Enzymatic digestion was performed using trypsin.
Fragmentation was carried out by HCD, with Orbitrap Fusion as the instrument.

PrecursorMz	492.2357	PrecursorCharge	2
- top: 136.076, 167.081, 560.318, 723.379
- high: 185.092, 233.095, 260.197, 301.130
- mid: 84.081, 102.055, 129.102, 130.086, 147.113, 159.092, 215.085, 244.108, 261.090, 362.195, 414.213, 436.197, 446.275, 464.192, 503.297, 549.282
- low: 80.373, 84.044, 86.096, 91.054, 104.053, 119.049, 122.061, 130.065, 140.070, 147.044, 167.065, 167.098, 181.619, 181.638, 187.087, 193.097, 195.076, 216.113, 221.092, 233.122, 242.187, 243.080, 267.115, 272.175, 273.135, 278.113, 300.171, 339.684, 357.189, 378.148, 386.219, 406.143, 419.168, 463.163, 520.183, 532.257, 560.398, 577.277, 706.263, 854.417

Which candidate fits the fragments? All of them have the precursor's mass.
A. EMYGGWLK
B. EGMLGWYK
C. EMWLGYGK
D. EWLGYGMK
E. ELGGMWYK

Result: A, EMYGGWLK. The matched b and y ions number 9 for A, 2 for B, 5 for C, 2 for D and 2 for E.

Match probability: 99%
Matched peaks: 147.113 (y1+) | 260.197 (y2+) | 446.275 (y3+) | 503.297 (y4+) | 560.318 (y5+) | 723.379 (y6+) | 362.195 (y6++) | 854.417 (y7+) | 261.090 (b2+) | 129.102 (y1-H2O+) | 130.086 (y1-NH3+) | 242.187 (y2-H2O+) | 243.080 (b2-H2O+) | 406.143 (b3-H2O+) | 463.163 (b4-H2O+) | 520.183 (b5-H2O+) | 706.263 (b6-H2O+) | 102.055 (a1+) | 233.095 (a2+) | 193.097 (int. YG-CO) | 216.113 (int. GW-CO) | 221.092 (int. YG) | 244.108 (int. GW) | 272.175 (int. WL-CO) | 278.113 (int. YGG) | 300.171 (int. WL) | 301.130 (int. GGW) | 357.189 (int. GWL) | 414.213 (int. GGWL) | 464.192 (int. YGGW) | 84.044 (imm. E-H2O) | 84.081 (imm. K-NH3) | 86.096 (imm. L/I) | 104.053 (imm. M) | 136.076 (imm. Y) | 159.092 (imm. W)